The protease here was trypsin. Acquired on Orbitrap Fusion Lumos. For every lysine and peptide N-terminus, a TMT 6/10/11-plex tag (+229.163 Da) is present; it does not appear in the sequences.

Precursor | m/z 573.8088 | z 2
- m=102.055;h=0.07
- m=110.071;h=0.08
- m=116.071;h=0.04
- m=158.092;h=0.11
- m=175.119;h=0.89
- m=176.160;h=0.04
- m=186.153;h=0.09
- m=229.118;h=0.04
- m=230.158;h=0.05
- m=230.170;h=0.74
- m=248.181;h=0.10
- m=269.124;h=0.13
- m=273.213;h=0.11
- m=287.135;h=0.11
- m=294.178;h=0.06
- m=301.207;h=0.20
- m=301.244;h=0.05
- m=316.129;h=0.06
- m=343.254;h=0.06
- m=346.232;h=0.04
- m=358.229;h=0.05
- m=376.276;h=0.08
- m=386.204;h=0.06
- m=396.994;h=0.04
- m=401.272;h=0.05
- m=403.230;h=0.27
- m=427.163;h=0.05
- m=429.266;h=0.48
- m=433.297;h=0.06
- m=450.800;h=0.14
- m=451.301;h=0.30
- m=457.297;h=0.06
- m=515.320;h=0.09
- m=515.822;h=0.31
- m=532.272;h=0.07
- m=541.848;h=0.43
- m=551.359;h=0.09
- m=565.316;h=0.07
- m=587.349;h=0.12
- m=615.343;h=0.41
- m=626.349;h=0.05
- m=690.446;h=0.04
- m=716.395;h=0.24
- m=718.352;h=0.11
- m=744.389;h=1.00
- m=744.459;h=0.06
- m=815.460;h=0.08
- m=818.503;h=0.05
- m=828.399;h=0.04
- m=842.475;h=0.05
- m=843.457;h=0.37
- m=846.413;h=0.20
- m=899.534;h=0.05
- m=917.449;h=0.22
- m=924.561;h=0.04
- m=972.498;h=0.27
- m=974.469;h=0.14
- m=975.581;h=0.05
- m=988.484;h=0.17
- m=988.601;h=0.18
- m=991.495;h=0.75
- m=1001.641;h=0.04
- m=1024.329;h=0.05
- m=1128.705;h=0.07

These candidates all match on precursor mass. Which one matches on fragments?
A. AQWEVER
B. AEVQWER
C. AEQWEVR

The answer is A.

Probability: 0.99
Fragment ions:
744.39 → b4
175.12 → y1
230.17 → intact tag
429.27 → b2
615.34 → b3
843.46 → b5
972.50 → b6
403.23 → y3
716.40 → a4
846.41 → y6
301.21 → b1
587.35 → a3
718.35 → y5
287.14 → y2-17
158.09 → y1-17
273.21 → a1
815.46 → a5
532.27 → y4
102.06 → E immonium
386.20 → y3-17
316.13 → WE internal
401.27 → a2
828.40 → y6-18
229.12 → EV internal